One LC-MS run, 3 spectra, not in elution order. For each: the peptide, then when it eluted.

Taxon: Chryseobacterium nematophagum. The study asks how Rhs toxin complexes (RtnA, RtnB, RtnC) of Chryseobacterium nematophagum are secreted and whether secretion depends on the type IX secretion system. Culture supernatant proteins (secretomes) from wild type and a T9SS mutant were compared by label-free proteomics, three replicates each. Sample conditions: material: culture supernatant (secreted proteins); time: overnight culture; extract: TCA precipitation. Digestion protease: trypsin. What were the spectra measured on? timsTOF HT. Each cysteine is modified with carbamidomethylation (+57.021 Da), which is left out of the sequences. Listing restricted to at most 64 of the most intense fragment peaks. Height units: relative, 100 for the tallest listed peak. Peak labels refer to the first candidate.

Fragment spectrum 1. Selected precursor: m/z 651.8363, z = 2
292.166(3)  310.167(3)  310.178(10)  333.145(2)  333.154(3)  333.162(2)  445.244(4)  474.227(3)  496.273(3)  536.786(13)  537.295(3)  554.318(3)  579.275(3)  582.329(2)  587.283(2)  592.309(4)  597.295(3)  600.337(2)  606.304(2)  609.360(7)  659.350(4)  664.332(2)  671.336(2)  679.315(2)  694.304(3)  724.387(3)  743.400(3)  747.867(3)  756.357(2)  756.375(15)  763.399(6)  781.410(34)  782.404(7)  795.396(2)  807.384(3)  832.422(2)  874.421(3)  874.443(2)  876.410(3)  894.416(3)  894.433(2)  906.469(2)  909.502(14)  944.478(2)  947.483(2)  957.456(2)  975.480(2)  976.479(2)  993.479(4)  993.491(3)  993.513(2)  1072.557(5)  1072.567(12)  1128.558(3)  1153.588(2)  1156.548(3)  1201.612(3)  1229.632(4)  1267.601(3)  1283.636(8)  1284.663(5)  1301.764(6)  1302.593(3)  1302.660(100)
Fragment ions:
- y(2) +YK, 310.178
- y(4) +SV, 496.273
- y(5) +L, 609.360
- y(6) +D, 724.387
- y(7) +G, 781.410
- y(8) +K, 909.502
- y(9) +Y, 1072.567
- y(9)++, 536.786
- y(10) +E, 1201.612
- b(5), 579.275
- b(6) +D, 694.304
- b(7) +L, 807.384
- b(8) +S, 894.416
- b(9) +V, 993.491
- b(10) +Y, 1156.548
- y(2)-H2O, 292.166
- y(7)-H2O, 763.399
- y(10)-H2O++, 592.309
- b(8)-H2O, 876.410
- b(9)-H2O, 975.480
- a(10), 1128.558
- parent, 1302.660
- b(9)-H2O iso1, 976.479
Possible peptides:
  TEYKGDLSVYK	99%
Recorded at 28.2 min

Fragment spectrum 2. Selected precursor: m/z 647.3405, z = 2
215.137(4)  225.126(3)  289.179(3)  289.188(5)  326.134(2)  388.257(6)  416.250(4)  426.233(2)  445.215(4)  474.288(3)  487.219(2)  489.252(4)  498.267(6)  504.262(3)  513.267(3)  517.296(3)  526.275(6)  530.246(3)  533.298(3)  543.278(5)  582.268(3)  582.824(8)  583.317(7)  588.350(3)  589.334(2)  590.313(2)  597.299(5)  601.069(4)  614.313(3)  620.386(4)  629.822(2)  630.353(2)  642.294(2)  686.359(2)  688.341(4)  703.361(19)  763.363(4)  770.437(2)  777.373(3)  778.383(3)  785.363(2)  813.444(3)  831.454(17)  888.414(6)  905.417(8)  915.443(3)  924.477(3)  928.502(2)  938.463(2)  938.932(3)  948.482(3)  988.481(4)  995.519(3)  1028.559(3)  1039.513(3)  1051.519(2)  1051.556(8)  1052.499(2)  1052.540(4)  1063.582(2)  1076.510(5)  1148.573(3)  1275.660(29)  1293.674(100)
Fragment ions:
- y(3) +AAK, 289.188
- y(4) +V, 388.257
- y(5) +E, 517.296
- y(7) +N(deam)A, 703.361
- y(8) +K, 831.454
- y(10) +GY, 1051.556
- y(10)++, 526.275
- y(11)++ +L, 582.824
- b(7), 777.373
- b(10) +EVA, 1076.510
- y(8)-H2O, 813.444
- y(9)-NH3++, 489.252
- b(2)-H2O, 225.126
- b(4)-H2O, 445.215
- b(6)-H2O, 688.341
- b(8)-H2O, 888.414
- b(9)-NH3, 988.481
- b(10)-NH3++, 530.246
- a(2), 215.137
- parent, 1293.674
Possible peptides:
  ELGYKN(deam)AEVAAK	98%
Recorded at 24.3 min

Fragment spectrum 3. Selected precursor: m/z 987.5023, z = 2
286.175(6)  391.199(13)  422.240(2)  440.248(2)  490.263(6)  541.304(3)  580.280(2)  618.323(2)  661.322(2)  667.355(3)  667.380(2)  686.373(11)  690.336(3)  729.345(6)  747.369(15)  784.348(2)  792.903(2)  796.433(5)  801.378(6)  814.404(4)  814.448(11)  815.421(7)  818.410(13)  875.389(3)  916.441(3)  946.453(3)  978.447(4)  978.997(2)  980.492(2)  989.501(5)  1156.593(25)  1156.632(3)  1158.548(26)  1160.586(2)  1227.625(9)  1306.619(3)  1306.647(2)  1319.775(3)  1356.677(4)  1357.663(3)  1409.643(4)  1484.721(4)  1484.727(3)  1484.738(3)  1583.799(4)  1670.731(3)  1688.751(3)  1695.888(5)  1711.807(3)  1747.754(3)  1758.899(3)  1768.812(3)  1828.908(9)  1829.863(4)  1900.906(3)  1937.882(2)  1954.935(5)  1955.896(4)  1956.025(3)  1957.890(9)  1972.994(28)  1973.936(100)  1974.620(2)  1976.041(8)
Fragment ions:
- y(6), 686.373
- y(7) +E, 815.421
- y(8) +M, 946.453
- y(10) +PI, 1156.593
- y(11) +A, 1227.625
- y(12) +E, 1356.677
- y(13) +Q, 1484.727
- y(14) +V, 1583.799
- b(3) +NYI, 391.199
- b(4) +V, 490.263
- b(5) +Q, 618.323
- b(6) +E, 747.369
- b(7) +A, 818.410
- b(6)-H2O, 729.345
- b(7)-NH3, 801.378
- parent-NH3++, 978.997
Possible peptides:
  NYIVQEAPIMEPELQ(deam)AK	95%
Recorded at 46.0 min